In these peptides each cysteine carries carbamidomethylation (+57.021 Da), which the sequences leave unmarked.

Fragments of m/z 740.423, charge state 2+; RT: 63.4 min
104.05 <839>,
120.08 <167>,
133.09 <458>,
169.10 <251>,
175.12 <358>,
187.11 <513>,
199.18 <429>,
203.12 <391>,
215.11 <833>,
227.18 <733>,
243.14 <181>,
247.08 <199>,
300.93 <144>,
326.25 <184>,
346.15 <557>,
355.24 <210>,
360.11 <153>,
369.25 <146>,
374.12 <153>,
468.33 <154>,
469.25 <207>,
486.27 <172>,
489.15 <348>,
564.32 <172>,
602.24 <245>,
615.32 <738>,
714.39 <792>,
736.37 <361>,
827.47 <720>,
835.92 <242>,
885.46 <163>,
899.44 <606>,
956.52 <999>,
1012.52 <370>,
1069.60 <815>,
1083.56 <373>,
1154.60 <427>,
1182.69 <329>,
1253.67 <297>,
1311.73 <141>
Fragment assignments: y1+ +R (175.12), y4+ +LFE (564.32), y6+ +GD (736.37), y7+ +Y (899.44), y8+ +I (1012.52), y9+ +A (1083.56), y10+ +A (1154.60), y11+ +V (1253.67), b2+ +IL (227.18), b3+ +V (326.25), b5+ +AA (468.33), a2+ (199.18), internal LVAA (355.24), imm. F (120.08)
Call: ILVAAIYGDLFER
Match confidence: possible
Competing matches: ILVAALYGDLFER, possible
Measured neutral mass: 1478.831 Da

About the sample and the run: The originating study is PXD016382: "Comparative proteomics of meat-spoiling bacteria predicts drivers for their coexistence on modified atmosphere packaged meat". The sample: material: bacterial cells; medium: meat simulation medium; time: exponential growth phase. Digestion: trypsin. Precursors were fragmented using HCD; instrument: Q Exactive HF-X.